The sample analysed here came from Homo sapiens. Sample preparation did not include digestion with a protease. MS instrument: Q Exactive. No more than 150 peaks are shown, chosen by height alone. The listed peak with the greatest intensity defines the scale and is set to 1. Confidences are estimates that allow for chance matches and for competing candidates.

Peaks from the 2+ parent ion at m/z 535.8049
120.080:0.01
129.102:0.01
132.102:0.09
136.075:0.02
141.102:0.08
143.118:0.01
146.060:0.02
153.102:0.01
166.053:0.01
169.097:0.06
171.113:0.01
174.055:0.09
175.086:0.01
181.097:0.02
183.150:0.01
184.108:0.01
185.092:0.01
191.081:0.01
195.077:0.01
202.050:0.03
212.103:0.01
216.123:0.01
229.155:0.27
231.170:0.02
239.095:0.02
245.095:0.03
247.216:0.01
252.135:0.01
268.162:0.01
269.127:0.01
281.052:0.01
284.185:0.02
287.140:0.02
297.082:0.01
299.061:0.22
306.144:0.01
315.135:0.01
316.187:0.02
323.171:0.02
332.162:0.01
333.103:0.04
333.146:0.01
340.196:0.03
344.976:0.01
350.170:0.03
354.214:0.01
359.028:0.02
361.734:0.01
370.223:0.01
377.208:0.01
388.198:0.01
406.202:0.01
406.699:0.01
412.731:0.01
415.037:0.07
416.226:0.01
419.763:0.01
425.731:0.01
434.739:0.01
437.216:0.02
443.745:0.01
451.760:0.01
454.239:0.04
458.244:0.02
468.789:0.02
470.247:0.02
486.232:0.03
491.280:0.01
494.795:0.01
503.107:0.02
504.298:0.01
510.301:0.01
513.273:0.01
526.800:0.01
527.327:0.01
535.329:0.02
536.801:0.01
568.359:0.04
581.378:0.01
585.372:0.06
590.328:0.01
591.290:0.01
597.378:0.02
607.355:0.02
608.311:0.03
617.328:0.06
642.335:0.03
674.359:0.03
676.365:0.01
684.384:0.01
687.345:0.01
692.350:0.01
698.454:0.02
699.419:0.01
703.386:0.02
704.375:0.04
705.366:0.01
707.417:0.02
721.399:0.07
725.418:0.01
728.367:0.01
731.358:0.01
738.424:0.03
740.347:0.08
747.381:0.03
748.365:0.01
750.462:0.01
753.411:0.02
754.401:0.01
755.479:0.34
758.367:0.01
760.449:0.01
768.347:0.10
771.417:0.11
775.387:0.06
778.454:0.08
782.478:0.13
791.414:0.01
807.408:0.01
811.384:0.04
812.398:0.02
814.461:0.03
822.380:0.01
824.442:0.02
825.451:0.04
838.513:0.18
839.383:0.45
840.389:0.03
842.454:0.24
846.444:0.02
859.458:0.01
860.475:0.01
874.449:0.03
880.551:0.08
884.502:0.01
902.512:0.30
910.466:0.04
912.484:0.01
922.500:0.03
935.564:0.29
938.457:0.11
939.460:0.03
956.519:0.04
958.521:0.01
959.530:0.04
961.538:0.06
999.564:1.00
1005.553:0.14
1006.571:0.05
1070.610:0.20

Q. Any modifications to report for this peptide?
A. Yes, this peptide has oxidation on M3.

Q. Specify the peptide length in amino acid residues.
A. Peptide length = 10 residues.

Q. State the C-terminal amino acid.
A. L/I (leucine or isoleucine).

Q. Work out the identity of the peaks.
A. 132.102: y1 +L | 229.155: y2 +P | 316.187: y3 +S | 585.372: y5 +RL | 698.454: y6 +I | 755.479: y7 +G | 902.512: y8 +M(ox) | 451.760: y8(2+) | 999.564: y9 +P | 169.097: b2 +AP | 642.335: b6 | 842.454: b8 +LS | 284.185: y5-18(2+) | 838.513: y8-64 | 884.502: y8-18 | 419.763: y8-64(2+) | 935.564: y9-64 | 491.280: y9-18(2+) | 252.135: b3-64 | 778.454: b8-64 | 824.442: b8-18 | 141.102: a2 | 814.461: a8 | 526.800: prec-18(2+) | 684.384: int(PM(ox)GIRL)

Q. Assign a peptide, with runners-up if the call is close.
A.
  APM(ox)GIRLSPL (0.99)